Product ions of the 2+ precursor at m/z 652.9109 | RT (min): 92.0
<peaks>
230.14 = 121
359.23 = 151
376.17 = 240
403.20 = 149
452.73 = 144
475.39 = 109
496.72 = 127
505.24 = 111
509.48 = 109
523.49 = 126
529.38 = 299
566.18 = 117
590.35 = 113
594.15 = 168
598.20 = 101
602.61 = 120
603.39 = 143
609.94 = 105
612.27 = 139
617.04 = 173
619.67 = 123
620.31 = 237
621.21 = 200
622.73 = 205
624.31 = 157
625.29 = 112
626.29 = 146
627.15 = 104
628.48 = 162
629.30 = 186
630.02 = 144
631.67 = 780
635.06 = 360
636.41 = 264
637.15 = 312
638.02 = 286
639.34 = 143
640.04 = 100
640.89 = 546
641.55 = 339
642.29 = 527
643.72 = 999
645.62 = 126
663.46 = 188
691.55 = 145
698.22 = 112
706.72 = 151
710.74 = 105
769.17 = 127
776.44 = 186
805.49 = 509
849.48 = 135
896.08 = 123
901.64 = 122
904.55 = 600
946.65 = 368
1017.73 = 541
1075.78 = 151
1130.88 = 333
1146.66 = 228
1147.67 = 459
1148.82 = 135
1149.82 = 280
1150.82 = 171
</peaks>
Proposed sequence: (+229.16)-EK(+42.01)IYVLLR
Conf.: 0.99
Calculated mass: 1303.8067 Da | Precursor error: +0.4 ppm | Bond coverage: 7 of 7 | Protein: Enhancer of rudimentary homolog (ERH, P84090) | Position in protein: 89-96 | Species: Homo sapiens | Precursor neutral mass: 1303.807 Da
What each peak is:
663.46,y5
776.44,y6
946.65,y7
359.23,b1
529.38,b2
642.29,b3
805.49,b4
904.55,b5
1017.73,b6
1130.88,b7
643.72,parent-H2O++

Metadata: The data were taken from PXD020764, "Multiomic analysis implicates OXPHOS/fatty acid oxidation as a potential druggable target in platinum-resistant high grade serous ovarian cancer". Sample source (organism): Homo sapiens. Sample details: material: cells; health: high grade serous ovarian cancer; extract: acetyl-lysine peptide enrichment (acetylome); multiplexed conditions: cell line pairs (platinum-sensitive and resistant), carboplatin 8 h, 24 h or vehicle, plus bridge channel. Enzyme: trypsin. Instrument: Orbitrap Fusion (fragmentation by CID). Fragments were measured at unit resolution, so match them within 0.5 m/z.